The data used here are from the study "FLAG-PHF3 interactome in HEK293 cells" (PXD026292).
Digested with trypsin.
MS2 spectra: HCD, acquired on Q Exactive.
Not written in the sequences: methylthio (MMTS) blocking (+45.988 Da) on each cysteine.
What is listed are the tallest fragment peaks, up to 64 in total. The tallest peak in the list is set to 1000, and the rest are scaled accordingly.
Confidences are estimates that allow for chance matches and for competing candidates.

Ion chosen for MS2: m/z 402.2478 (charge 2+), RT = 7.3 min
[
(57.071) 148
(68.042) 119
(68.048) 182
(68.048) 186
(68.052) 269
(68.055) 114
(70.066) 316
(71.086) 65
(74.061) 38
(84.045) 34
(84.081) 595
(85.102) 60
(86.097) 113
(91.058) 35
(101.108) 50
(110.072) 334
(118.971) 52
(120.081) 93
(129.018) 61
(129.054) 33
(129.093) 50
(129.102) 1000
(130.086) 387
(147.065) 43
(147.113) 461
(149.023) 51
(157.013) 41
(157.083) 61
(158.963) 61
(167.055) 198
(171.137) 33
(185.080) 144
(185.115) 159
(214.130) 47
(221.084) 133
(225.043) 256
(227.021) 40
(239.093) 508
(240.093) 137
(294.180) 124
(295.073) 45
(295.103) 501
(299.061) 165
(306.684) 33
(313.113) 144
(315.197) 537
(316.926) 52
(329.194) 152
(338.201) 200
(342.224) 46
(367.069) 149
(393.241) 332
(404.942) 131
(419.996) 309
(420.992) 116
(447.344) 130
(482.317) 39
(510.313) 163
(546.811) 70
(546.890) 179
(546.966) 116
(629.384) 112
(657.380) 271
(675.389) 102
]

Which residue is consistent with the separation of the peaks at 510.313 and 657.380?
For a gap of 147.067, the match is phenylalanine (F), with residue mass 147.068.

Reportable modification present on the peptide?
No modification to report.

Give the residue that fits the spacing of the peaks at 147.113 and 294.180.
With a residue mass of 147.068, phenylalanine (F) matches the gap of 147.067.

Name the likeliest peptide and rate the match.
GRKPAFK 0.85; else something else 0.15

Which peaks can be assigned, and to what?
m/z 70.066: Imm-P
m/z 84.081: Imm-K-NH3
m/z 101.108: Imm-K
m/z 120.081: Imm-F
m/z 129.102: y1-H2O
m/z 130.086: y1-NH3
m/z 147.113: y1
m/z 214.130: b2
m/z 294.180: y2
m/z 329.194: b6²⁺
m/z 342.224: b3
m/z 393.241: precursor-H2O²⁺
m/z 482.317: a5
m/z 510.313: b5
m/z 629.384: a6
m/z 657.380: b6

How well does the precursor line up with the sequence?
Theoretical m/z 402.2480; mass error -0.4 ppm.

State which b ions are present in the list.
b2, b3, b5 and b6.

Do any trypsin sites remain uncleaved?
Count: 1. Location: after R2.

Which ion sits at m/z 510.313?
It is b5 at m/z 510.313: the first 5 residues (GRKPA), charge 1+.